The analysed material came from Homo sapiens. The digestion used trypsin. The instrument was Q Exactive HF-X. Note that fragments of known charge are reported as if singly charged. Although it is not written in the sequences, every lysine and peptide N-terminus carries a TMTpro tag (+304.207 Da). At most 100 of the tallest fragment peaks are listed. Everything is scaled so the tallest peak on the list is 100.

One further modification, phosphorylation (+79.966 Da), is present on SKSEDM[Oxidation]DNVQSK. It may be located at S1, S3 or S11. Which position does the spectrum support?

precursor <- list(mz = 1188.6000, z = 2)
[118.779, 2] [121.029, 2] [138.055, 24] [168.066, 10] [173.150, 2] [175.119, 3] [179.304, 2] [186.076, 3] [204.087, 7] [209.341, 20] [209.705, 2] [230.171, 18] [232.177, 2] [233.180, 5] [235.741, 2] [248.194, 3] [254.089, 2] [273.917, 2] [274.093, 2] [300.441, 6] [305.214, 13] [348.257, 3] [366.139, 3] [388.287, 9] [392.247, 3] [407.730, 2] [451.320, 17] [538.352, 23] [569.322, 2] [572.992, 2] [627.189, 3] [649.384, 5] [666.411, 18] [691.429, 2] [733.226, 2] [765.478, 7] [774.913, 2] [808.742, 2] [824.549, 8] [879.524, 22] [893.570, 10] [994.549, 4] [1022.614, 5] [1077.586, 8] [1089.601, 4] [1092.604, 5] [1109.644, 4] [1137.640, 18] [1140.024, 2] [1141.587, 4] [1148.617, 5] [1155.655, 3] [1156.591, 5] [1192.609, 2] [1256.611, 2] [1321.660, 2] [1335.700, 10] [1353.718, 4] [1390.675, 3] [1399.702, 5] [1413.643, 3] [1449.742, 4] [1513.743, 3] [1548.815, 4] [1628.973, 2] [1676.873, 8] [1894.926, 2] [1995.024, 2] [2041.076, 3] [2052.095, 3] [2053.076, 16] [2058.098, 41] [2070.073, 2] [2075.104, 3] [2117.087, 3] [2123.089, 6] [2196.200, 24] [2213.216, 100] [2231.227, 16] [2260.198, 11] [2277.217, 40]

Ion(s) b1+ at 392.247 and b2+ at 824.549: match for S3, no match for S1. Modification at S3 explains y2+ at 538.352, y3+ at 666.411 and y5+ at 879.524; modification at S11 does not. With the modification at S3, the peptide reads SKS[Phospho]EDM[Oxidation]DNVQSK.

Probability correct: 99%
Ion assignments: 451.320 = y1+, 538.352 = y2+, 666.411 = y3+, 765.478 = y4+, 879.524 = y5+, 994.549 = y6+, 1141.587 = y7+, 1256.611 = y8+, 392.247 = b1+, 824.549 = b2+, 649.384 = y3-NH3+, 1077.586 = y7-CH4SO+, 1192.609 = y8-CH4SO+, 1321.660 = y9-CH4SO+, 893.570 = b3-H3PO4+, 1022.614 = b4-H3PO4+, 1137.640 = b5-H3PO4+, 1399.702 = b7-H3PO4+, 1513.743 = b8-H3PO4+, 305.214 = cleaved tag